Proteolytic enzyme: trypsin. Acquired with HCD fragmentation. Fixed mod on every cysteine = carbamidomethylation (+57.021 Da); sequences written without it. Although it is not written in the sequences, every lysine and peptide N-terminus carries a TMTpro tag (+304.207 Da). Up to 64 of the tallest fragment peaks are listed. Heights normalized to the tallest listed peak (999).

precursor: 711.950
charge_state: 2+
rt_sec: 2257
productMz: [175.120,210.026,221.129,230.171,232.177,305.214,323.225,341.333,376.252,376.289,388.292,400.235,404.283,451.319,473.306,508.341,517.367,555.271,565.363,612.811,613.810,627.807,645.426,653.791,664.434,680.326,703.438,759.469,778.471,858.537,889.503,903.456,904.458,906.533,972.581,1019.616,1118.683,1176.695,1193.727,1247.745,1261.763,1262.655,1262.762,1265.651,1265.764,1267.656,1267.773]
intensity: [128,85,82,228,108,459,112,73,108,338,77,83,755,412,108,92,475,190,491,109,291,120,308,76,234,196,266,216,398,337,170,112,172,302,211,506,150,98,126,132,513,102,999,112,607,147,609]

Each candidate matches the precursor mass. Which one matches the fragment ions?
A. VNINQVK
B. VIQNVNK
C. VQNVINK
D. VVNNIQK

Answer: B

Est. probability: 99%
Matched peaks:
ion	m/z
y1	451.319
y2	565.363
y3	664.434
y4	778.471
y5	906.533
y6	1019.616
b1	404.283
b2	517.367
b3	645.426
b4	759.469
b5	858.537
b6	972.581
y5-NH3	889.503
a1	376.289
parent-NH3^2	703.438
whole tag	305.214